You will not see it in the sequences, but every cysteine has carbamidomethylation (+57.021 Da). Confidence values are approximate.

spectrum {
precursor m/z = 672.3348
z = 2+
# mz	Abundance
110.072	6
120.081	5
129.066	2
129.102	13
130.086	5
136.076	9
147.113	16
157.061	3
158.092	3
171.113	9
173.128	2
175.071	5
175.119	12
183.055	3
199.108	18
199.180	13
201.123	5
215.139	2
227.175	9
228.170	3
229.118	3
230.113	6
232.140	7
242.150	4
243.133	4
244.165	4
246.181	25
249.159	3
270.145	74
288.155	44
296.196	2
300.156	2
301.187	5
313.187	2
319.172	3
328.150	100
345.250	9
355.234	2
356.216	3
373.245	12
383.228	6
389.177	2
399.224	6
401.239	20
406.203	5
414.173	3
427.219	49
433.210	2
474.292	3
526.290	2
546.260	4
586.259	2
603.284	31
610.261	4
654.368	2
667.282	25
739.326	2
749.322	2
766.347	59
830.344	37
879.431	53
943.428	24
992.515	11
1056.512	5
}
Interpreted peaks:
175.12 y1+ +R
319.17 y3+ +GS
406.20 y4+ +S
610.26 y6+ +GM[Oxidation]
667.28 y7+ +G
830.34 y8+ +Y
943.43 y9+ +I
1056.51 y10+ +I
175.07 b2+ +SS
288.16 b3+ +L
401.24 b4+ +I
158.09 y1-NH3+
389.18 y4-NH3+
546.26 y6-CH4SO+
603.28 y7-CH4SO+
766.35 y8-CH4SO+
879.43 y9-CH4SO+
992.52 y10-CH4SO+
157.06 b2-H2O+
270.15 b3-H2O+
383.23 b4-H2O+
373.25 a4+
136.08 imm(Y)
Potential peptides:
* SSLIIYGGM[Oxidation]SGSR	very high
PTMs: oxidation on M9
Chemical formula: C56H94N16O20S
Precursor mass error: -0.0 ppm
Share of listed intensity explained: 55%
Precursor neutral mass: 1342.655 Da

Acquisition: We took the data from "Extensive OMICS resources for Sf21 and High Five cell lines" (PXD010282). Organisms in this study: Spodoptera frugiperda and Trichoplusia ni. Sample details: strain: Sf21; material: cells; extract: tryptic peptides, high pH reversed-phase prefractionated; method: MaxQuant Andromeda peak list, HCD FTMS. Proteolytic enzyme: trypsin. Where isotope peaks gave a fragment's charge, it was converted to its singly charged m/z.